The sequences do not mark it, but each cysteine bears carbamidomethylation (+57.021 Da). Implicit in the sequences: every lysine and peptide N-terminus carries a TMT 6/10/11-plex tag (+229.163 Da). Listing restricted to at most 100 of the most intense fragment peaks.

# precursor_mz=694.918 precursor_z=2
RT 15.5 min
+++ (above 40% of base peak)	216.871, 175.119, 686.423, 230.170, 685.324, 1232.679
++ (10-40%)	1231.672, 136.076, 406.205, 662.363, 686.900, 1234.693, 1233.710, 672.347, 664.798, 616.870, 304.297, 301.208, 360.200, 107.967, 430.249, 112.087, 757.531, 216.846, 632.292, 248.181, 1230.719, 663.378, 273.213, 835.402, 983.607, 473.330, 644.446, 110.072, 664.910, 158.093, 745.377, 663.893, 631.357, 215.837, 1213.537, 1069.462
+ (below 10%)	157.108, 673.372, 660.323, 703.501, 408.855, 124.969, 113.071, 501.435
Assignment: GKLPESSGR
Reliability: fairly high
Not ruled out: -
Modifications: only the fixed ones; Elemental formula: C54[13C]8H107N15[15N]2O18; Calculated mass: 1387.8189 Da; Matched intensity: 23%; Cleavages seen: 4 of 8; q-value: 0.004; Observed mass: 1387.821 Da; Residues whose order the peaks leave open: G1-K2, P4-E5, S6-G8
Identified fragments: y1 at 175.119 | whole tag at 230.170 | y4 at 406.205 | Imm-R-NH3 at 112.087 | b3 at 757.531 | y6 at 632.292 | b2 at 644.446 | y1-NH3 at 158.093 | y7 at 745.377 | y1-H2O at 157.108

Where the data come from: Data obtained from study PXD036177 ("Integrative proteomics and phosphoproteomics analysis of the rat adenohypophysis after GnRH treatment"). The sample is from Rattus norvegicus. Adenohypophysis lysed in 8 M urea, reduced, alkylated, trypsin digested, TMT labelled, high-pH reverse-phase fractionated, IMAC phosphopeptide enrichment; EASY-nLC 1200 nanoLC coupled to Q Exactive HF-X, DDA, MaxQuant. Sample details: material: adenohypophysis; multiplexed conditions: negative control and GnRH (gonadorelin) treated. Digestion was done with trypsin. Peptides were fragmented with HCD.